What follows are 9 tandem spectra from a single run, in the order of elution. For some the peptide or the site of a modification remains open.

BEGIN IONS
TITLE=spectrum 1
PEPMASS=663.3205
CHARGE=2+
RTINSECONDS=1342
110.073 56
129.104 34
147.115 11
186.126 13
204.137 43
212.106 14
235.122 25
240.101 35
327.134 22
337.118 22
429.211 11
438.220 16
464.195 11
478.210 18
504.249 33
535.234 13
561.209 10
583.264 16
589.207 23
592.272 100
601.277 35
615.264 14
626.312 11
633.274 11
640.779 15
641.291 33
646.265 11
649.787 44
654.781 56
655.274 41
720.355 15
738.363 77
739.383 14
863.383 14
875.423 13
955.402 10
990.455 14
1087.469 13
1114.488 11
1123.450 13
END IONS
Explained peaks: 626.312 [y5]; 739.383 [y6]; 110.073 [imm(H)]
Best candidate: NSQEQLAENHR (0.60)

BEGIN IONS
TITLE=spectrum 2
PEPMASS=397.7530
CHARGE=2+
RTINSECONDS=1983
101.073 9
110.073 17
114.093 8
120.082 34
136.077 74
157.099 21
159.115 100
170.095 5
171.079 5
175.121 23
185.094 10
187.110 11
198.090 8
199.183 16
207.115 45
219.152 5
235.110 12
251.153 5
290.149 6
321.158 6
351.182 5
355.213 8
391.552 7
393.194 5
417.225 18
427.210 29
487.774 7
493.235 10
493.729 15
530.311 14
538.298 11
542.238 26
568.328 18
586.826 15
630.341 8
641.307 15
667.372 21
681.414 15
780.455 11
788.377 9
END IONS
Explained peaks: 355.213 [y3]; 568.328 [y5]; 681.414 [y6]; 199.183 [a2]; 110.073 [imm(H)]
Best candidate: IINVAHK (0.90)
Modifications: none
Formula: C36H63N11O9
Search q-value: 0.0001
Organism: Leuconostoc gelidum

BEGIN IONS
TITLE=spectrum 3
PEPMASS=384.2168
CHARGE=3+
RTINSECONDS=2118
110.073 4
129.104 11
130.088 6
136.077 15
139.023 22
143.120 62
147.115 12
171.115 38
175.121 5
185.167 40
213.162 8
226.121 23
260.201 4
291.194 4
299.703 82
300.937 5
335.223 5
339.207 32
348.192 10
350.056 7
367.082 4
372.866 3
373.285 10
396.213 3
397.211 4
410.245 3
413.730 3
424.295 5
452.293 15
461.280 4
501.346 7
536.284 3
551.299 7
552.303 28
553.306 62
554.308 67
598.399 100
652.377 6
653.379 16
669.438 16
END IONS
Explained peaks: 147.115 [y1]; 348.192 [y4]; 461.280 [y5]; 413.730 [y8^2]; 129.104 [y1-18]; 130.088 [y1-17]; 110.073 [imm(H)]
Best candidate: NPIHVEIGSGK (0.90)
Modifications: none
Formula: C50H83N15O16
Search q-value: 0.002
Organism: Leuconostoc gelidum

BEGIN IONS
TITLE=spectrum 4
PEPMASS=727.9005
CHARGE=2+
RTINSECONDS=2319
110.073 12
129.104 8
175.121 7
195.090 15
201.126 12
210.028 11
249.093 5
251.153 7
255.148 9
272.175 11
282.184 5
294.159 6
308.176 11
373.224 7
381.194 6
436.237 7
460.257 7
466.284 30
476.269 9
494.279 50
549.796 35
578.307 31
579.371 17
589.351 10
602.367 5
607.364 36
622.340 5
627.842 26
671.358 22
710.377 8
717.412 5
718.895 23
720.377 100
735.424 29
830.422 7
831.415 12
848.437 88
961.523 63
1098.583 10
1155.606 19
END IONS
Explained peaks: 175.121 [y1]; 272.175 [y2]; 373.224 [y3]; 460.257 [y4]; 720.377 [y6]; 848.437 [y7]; 961.523 [y8]; 1098.583 [y9]; 549.796 [y9^2]; 1155.606 [y10]; 578.307 [y10^2]; 627.842 [y11^2]; 671.358 [y12^2]; 201.126 [b2]; 494.279 [b5]; 607.364 [b6]; 735.424 [b7]; 255.148 [y2-17]; 830.422 [y7-18]; 831.415 [y7-17]; 282.184 [b3-18]; 476.269 [b5-18]; 589.351 [b6-18]; 717.412 [b7-18]; 466.284 [a5]; 579.371 [a6]; 718.895 [p-18^2]; 195.090 [internal-GH]; 251.153 [internal-HI]; 294.159 [internal-VGH]; 308.176 [internal-GHI]; 381.194 [internal-SVGH]; 436.237 [internal-GHIQ]; 110.073 [imm(H)]
Best candidate: LSVGHIQPYSTPR (0.99)
Modifications: none
Formula: C65H103N19O19
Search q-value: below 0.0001

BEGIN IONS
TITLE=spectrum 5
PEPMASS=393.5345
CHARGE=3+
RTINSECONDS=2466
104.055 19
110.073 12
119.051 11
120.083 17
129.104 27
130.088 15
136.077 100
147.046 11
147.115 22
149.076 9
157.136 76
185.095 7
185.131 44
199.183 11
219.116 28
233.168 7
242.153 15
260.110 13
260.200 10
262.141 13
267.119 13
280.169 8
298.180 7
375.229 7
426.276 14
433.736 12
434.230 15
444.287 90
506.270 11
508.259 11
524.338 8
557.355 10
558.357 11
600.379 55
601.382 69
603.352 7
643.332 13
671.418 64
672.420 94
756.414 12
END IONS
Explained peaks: 147.115 [y1]; 262.141 [y2]; 375.229 [y3]; 506.270 [y4]; 643.332 [y5]; 756.414 [y6]; 508.259 [y8^2]; 129.104 [y1-18]; 130.088 [y1-17]; 433.736 [y7-18^2]; 434.230 [y7-17^2]; 267.119 [a2]; 104.055 [imm(M)]; 110.073 [imm(H)]; 136.077 [imm(Y)]
Best candidate: YMQLHMIDK (0.99)
Modifications: none
Formula: C52H83N13O14S2
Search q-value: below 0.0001
Organism: Leuconostoc gelidum

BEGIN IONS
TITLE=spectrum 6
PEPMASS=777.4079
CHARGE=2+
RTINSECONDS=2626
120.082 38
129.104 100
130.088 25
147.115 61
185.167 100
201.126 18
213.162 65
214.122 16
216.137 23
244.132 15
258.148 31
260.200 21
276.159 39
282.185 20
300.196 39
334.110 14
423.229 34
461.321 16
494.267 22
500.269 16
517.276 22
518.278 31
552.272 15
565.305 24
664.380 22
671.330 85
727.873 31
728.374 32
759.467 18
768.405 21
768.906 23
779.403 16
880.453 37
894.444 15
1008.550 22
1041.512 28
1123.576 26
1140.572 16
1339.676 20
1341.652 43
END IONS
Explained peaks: 147.115 [y1]; 276.159 [y2]; 423.229 [y3]; 494.267 [y4]; 565.305 [y5]; 664.380 [y6]; 779.403 [y7]; 880.453 [y8]; 1008.550 [y9]; 1123.576 [y10]; 1341.652 [y12]; 671.330 [y12^2]; 727.873 [y13^2]; 213.162 [b2]; 300.196 [b3]; 129.104 [y1-18]; 130.088 [y1-17]; 258.148 [y2-18]; 282.185 [b3-18]; 185.167 [a2]; 768.405 [p-18^2]; 201.126 [internal-LS]; 216.137 [internal-DK-28]; 244.132 [internal-DK]; 334.110 [internal-SMD]; 120.082 [imm(F)]; 728.374 [y13^2 M+1]; 768.906 [p-18^2 M+1]
Best candidate: VLSMDKTDVAAFEK (0.99)
Modifications: none
Formula: C68H112N16O23S
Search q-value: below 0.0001

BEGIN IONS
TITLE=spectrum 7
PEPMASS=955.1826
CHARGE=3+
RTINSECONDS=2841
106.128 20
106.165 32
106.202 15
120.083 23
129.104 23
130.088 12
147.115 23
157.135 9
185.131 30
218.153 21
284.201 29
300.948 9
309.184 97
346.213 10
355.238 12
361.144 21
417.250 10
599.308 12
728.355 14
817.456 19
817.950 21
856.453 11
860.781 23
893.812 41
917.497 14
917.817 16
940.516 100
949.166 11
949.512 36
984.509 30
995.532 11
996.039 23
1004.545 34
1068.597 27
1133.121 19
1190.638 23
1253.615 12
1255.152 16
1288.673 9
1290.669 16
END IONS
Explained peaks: 147.115 [y1]; 218.153 [y2]; 346.213 [y4]; 417.250 [y5]; 940.516 [y18^2]; 1004.545 [y19^2]; 1068.597 [y20^2]; 1133.121 [y21^2]; 1190.638 [y22^2]; 1255.152 [y23^2]; 1290.669 [y24^2]; 860.781 [y24^3]; 893.812 [y25^3]; 185.131 [b2]; 284.201 [b3]; 355.238 [b4]; 599.308 [b6]; 728.355 [b7]; 856.453 [b8]; 984.509 [b9]; 129.104 [y1-18]; 130.088 [y1-17]; 995.532 [y19-18^2]; 996.039 [y19-17^2]; 157.135 [a2]; 949.512 [p-17^3]
Best candidate: LAVAEDEKQPVAQIWGSRPEEIAGAAK (0.90)
Modifications: none
Formula: C126H203N35O41
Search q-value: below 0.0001
Organism: Leuconostoc gelidum

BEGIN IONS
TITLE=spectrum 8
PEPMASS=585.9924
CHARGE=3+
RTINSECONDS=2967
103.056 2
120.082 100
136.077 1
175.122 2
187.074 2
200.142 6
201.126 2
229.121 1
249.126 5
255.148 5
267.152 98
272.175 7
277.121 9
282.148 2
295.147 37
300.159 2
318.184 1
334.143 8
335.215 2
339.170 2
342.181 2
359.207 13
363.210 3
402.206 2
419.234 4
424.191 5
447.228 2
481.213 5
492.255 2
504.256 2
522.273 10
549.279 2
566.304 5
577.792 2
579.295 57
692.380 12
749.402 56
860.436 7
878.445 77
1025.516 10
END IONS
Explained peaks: 282.148 [b3-17]; 200.142 [a2]; 136.077 [imm(Y)]
Best candidate: NIADYHNLSVGQAILK (0.60)

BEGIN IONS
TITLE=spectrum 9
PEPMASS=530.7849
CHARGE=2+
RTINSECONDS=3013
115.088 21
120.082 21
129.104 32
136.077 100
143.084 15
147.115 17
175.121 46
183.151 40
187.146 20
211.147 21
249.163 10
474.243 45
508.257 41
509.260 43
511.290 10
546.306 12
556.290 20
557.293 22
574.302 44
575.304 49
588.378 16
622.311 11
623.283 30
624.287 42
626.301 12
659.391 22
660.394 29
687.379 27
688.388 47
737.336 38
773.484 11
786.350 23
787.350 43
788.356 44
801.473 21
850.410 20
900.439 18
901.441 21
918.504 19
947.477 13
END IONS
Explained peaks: 147.115 [y1]; 622.311 [y5]; 737.336 [y6]; 947.477 [y8]; 474.243 [y8^2]; 211.147 [b2]; 129.104 [y1-18]; 183.151 [a2]
Best candidate: LPIDGTWMK (0.99)
Modifications: none
Formula: C49H77N11O13S
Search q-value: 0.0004
Organism: Leuconostoc gelidum
Apparently also in the isolation window: RGTASTILYDAFDR/3 at m/z 529.28, with 175.121 [y1]; 508.257 [y4]; 574.302 [b6]; 623.283 [y5]; 786.350 [y6]

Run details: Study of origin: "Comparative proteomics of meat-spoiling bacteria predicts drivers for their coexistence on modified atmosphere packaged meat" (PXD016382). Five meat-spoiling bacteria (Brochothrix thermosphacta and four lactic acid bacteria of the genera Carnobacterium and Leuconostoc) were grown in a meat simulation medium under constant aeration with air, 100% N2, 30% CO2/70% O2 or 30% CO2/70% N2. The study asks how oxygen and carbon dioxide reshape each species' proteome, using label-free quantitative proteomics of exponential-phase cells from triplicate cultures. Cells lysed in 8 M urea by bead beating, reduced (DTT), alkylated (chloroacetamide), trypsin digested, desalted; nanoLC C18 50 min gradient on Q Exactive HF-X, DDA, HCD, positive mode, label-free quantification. Sample conditions: material: bacterial cells; medium: meat simulation medium; time: exponential growth phase. Digestion: trypsin. The instrument in this experiment was Q Exactive HF-X; ions were fragmented by HCD.